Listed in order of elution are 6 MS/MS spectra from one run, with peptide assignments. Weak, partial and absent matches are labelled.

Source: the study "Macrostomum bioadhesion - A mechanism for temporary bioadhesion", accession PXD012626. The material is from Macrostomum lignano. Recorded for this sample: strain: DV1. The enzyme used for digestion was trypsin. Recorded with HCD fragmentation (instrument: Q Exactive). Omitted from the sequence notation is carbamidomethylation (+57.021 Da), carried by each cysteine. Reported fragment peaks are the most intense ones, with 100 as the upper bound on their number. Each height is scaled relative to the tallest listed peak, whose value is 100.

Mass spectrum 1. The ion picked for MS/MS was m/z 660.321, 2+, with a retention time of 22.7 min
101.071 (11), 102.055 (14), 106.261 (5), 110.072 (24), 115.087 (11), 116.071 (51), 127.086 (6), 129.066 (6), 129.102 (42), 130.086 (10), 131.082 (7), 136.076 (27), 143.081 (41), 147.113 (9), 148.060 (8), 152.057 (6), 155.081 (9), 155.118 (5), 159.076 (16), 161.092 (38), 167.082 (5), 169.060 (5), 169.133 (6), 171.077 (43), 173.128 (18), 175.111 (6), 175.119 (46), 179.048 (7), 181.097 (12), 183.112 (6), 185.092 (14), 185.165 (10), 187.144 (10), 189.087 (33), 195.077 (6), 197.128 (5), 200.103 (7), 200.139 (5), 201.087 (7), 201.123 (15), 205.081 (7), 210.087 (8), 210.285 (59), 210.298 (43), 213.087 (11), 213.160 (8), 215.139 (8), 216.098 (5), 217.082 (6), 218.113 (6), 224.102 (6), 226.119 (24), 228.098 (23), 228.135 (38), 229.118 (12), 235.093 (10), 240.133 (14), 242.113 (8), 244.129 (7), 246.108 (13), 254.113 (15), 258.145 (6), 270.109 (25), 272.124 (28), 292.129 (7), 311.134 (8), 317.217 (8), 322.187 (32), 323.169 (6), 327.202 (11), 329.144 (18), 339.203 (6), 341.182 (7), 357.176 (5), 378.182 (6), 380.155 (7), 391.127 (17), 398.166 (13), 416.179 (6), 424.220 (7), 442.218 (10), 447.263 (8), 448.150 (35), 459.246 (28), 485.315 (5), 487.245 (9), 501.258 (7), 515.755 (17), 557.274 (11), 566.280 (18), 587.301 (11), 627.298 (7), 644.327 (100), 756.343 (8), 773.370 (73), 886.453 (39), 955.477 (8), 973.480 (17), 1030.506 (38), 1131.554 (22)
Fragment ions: 175.119 -> y1 +R, 322.187 -> y2 +F, 459.246 -> y3 +H, 587.301 -> y4 +Q, 644.327 -> y5 +G, 773.370 -> y6 +E, 886.453 -> y7 +L, 973.480 -> y8 +S, 487.245 -> y8^2, 1030.506 -> y9 +G, 515.755 -> y9^2, 1131.554 -> y10 +T, 566.280 -> y10^2, 189.087 -> b2 +ST, 442.218 -> y3-NH3, 627.298 -> y5-NH3, 756.343 -> y6-NH3, 378.182 -> y6-H2O^2, 955.477 -> y8-H2O, 557.274 -> y10-H2O^2, 171.077 -> b2-H2O, 272.124 -> b3-H2O, 329.144 -> b4-H2O, 416.179 -> b5-H2O, 161.092 -> a2, 131.082 -> int(TG-CO), 159.076 -> int(TG), 173.128 -> int(SL-CO), 183.112 -> int(SL-H2O), 201.123 -> int(SL), 228.098 -> int(TGS-H2O), 240.133 -> int(GSL-H2O), 246.108 -> int(TGS), 258.145 -> int(GSL), 101.071 -> Q immonium, 102.055 -> E immonium, 110.072 -> H immonium
Call: STTGSLEGQHFR
Certainty: 99%
Monoisotopic mass: 1318.6266 Da
Bond coverage: 10 of 11
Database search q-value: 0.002
Observed mass: 1318.627 Da
Stretches of unproven order: S1-T2

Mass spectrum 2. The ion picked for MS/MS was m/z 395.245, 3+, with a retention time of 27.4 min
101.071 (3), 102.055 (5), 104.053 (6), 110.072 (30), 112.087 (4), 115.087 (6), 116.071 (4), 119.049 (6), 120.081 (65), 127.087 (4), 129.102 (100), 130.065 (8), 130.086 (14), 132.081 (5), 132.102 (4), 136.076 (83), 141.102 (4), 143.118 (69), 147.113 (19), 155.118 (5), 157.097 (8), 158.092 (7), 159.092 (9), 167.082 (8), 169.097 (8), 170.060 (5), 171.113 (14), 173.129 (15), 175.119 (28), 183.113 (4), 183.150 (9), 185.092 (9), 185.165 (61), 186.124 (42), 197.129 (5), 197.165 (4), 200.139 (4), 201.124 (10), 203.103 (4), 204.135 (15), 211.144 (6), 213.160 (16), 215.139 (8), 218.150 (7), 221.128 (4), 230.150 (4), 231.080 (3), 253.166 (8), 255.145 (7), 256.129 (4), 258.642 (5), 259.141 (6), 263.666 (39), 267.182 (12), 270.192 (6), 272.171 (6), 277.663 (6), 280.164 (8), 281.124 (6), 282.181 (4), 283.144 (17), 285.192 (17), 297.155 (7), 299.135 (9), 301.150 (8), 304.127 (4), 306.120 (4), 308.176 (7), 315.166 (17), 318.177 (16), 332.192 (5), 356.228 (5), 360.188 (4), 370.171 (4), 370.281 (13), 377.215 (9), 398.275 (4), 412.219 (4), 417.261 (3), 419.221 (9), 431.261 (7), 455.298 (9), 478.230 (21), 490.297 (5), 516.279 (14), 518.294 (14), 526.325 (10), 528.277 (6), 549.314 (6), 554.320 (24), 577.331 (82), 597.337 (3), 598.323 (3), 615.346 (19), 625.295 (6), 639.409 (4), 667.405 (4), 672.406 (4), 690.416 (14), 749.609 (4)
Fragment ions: 147.113 -> y1 +K, 204.135 -> y2 +G, 318.177 -> y3 +N, 431.261 -> y4 +L, 518.294 -> y5 +S, 615.346 -> y6 +P, 308.176 -> y6^2, 171.113 -> b2 +AV, 356.228 -> b4 +GK, 455.298 -> b5 +V, 490.297 -> b10^2, 129.102 -> y1-H2O, 130.086 -> y1-NH3, 186.124 -> y2-H2O, 301.150 -> y3-NH3, 597.337 -> y6-H2O, 598.323 -> y6-NH3, 143.118 -> a2, 200.139 -> a3
Call: AVGKVIPSLNGK as its M+1 isotope
Certainty: 99%
Monoisotopic mass: 1181.7132 Da
Bond coverage: 9 of 11
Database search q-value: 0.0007
Observed mass: 1182.713 Da (M+1 peak)
Stretches of unproven order: A1-V2, G3-K4

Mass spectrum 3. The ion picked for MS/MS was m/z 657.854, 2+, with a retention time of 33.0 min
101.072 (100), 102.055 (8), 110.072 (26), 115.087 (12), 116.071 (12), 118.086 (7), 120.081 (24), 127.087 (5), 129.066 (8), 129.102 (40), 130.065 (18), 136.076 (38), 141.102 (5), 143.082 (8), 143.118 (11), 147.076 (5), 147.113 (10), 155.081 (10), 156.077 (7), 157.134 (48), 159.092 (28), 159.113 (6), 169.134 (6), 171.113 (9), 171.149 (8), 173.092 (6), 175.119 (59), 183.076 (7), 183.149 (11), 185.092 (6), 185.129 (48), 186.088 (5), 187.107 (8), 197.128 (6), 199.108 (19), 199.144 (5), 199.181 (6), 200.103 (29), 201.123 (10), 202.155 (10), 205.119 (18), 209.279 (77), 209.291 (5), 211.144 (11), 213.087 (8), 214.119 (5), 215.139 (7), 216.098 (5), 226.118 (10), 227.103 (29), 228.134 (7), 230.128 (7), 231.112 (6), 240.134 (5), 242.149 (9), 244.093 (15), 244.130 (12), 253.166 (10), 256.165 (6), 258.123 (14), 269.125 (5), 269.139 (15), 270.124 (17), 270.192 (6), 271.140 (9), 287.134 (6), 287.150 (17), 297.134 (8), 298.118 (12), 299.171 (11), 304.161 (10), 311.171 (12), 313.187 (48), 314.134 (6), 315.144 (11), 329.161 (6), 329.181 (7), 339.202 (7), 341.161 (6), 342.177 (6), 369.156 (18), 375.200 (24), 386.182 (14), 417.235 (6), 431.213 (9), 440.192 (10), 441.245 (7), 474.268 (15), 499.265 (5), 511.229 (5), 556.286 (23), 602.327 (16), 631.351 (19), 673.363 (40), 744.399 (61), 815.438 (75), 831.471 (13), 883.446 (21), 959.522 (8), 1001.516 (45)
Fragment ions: 175.119 -> y1 +R, 304.161 -> y2 +E, 375.200 -> y3 +A, 474.268 -> y4 +V, 602.327 -> y5 +Q, 673.363 -> y6 +A, 744.399 -> y7 +A, 815.438 -> y8 +A, 1001.516 -> y9 +W, 185.129 -> b2 +LA, 313.187 -> b3 +Q, 499.265 -> b4 +W, 287.134 -> y2-NH3, 556.286 -> y10-H2O^2, 157.134 -> a2, 214.119 -> int(AAA), 271.140 -> int(AAQ), 299.171 -> int(AQV), 329.161 -> int(WAA), 342.177 -> int(AAAQ), 386.182 -> int(AQW), 101.072 -> Q immonium, 102.055 -> E immonium, 159.092 -> W immonium
Call: LAQWAAAQVAER as its M+1 isotope
Certainty: 99%
Monoisotopic mass: 1312.6888 Da
Bond coverage: 10 of 11
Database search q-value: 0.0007
Observed mass: 1313.693 Da (M+1 peak)
Stretches of unproven order: L1-A2

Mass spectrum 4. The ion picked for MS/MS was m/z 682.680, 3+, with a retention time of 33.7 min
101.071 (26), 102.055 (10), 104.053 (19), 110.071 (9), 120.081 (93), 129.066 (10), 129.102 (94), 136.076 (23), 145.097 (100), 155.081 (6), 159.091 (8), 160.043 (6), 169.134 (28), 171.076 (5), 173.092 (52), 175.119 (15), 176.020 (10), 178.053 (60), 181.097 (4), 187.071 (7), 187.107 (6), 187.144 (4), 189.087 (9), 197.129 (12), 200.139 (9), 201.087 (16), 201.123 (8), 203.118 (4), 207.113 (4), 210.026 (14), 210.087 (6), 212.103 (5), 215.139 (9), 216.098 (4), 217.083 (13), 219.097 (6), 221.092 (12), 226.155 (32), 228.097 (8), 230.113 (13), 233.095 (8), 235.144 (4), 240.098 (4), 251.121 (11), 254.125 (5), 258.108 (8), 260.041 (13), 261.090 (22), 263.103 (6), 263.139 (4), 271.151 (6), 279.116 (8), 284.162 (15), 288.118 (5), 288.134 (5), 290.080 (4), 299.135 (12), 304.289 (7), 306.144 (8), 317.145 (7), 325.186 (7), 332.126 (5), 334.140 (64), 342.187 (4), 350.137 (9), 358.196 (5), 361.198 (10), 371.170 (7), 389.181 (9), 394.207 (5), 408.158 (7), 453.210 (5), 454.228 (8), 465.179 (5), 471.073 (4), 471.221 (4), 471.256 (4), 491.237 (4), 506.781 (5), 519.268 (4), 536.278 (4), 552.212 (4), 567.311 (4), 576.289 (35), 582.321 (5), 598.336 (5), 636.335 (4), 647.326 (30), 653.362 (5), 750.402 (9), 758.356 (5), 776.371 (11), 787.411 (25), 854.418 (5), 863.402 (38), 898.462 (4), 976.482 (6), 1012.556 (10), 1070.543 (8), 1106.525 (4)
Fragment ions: 306.144 -> y2 +WT, 519.268 -> y4 +GR, 576.289 -> y5 +G, 647.326 -> y6 +A, 776.371 -> y7 +E, 863.402 -> y8 +S, 976.482 -> y9 +I, 173.092 -> b2 +TA, 230.113 -> b3 +G, 317.145 -> b4 +S, 471.256 -> b10^2, 1070.543 -> b11 +E, 102.055 -> y1-H2O, 288.134 -> y2-H2O, 758.356 -> y7-H2O, 155.081 -> b2-H2O, 212.103 -> b3-H2O, 299.135 -> b4-H2O, 471.221 -> b6-H2O, 145.097 -> a2, 216.098 -> int(AGS), 240.098 -> int(EAG-H2O), 258.108 -> int(EAG), 271.151 -> int(GGR), 288.118 -> int(SEA), 325.186 -> int(PVQ), 342.187 -> int(AGGR), 454.228 -> int(PVQE), 567.311 -> int(PVQEI), 101.071 -> Q immonium, 159.091 -> W immonium
Call: TAGSTAKPVQEISEAGGRWT
Certainty: 99%
Monoisotopic mass: 2045.0178 Da
Bond coverage: 11 of 19
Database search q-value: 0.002
Observed mass: 2045.018 Da
Stretches of unproven order: T1-A2, T5-Q10, G17-R18, W19-T20

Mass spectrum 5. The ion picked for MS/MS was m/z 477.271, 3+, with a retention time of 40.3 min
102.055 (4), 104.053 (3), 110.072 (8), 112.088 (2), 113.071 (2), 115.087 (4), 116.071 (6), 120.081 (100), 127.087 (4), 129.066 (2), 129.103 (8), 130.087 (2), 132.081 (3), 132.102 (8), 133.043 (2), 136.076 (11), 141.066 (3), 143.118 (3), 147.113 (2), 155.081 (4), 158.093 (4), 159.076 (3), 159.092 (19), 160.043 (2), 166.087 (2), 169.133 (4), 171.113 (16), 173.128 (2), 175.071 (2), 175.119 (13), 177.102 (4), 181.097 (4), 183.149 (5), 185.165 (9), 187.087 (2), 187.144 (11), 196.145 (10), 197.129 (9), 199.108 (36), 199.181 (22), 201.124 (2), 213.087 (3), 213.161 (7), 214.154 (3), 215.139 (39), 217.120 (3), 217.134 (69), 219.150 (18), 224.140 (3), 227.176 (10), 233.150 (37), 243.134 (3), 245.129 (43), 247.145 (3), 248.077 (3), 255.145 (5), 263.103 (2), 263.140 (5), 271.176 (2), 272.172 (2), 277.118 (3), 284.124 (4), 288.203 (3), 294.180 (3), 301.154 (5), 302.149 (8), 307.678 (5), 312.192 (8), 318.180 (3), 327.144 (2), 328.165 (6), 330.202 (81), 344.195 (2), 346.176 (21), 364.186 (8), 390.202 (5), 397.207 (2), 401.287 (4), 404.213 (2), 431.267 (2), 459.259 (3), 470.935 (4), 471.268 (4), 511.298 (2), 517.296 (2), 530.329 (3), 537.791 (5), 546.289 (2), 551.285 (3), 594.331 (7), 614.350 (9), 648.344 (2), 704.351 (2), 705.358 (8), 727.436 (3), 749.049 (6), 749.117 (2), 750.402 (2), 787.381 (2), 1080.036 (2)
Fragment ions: 175.119 -> y1 +R, 288.203 -> y2 +L, 401.287 -> y3 +L, 530.329 -> y4 +E, 537.791 -> y8^2, 594.331 -> y9^2 +I, 158.093 -> y1-NH3, 271.176 -> y2-NH3, 224.140 -> b2-H2O, 214.154 -> a2, 470.935 -> prec-H2O^3, 102.055 -> E immonium, 112.088 -> R-NH3 immonium, 133.043 -> C(cam) immonium, 471.268 -> prec-H2O^3 iso1
Call: QLICRDLELLR as its M+1 isotope
Certainty: 80%
Observed mass: 1428.791 Da (M+1 peak)

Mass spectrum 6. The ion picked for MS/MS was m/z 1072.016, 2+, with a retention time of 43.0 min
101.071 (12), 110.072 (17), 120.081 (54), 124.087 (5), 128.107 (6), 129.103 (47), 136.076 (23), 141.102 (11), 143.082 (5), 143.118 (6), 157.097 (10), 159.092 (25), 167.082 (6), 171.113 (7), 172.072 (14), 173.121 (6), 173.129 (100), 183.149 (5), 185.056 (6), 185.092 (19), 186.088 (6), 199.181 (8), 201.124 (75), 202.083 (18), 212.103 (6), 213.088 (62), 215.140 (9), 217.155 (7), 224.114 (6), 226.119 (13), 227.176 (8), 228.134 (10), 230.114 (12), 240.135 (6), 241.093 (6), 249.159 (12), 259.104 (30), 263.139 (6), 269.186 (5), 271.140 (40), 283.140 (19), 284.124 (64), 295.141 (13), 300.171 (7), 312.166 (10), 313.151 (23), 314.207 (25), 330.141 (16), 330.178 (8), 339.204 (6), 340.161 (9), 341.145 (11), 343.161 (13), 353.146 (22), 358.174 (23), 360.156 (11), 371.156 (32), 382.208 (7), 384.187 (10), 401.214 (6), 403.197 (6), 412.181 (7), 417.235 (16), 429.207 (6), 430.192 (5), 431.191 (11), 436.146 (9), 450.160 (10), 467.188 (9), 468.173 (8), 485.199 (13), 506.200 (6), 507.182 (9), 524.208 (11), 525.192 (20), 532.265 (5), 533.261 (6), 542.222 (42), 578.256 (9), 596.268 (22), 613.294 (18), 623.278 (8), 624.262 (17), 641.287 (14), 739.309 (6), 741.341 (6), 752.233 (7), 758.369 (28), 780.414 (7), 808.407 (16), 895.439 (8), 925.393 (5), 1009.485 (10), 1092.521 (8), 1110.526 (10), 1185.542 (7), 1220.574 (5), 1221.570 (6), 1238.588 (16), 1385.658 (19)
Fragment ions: 217.155 -> y2 +VV, 758.369 -> y8, 201.124 -> b2 +TV, 314.207 -> b3 +I, 808.407 -> b7, 895.439 -> b8 +S, 1009.485 -> b9 +N, 1110.526 -> b10 +T, 1238.588 -> b11 +Q, 1385.658 -> b12 +F, 741.341 -> y8-NH3, 1092.521 -> b10-H2O, 1220.574 -> b11-H2O, 1221.570 -> b11-NH3, 173.129 -> a2, 780.414 -> a7, 241.093 -> int(SNG-H2O), 259.104 -> int(SNG), 271.140 -> int(NGV), 284.124 -> int(PDA), 330.141 -> int(ASNG), 358.174 -> int(SNGV), 360.156 -> int(FPD), 371.156 -> int(PDAS), 431.191 -> int(SNTQ), 485.199 -> int(PDASN), 542.222 -> int(PDASNG), 101.071 -> Q immonium, 110.072 -> H immonium, 120.081 -> F immonium, 159.092 -> W immonium
Call: TVIWGNHSNTQFPDASNGVV
Certainty: 90%
Monoisotopic mass: 2142.0130 Da
Bond coverage: 9 of 19
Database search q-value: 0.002
Observed mass: 2142.017 Da
Stretches of unproven order: T1-V2, W4-H7, P13-G18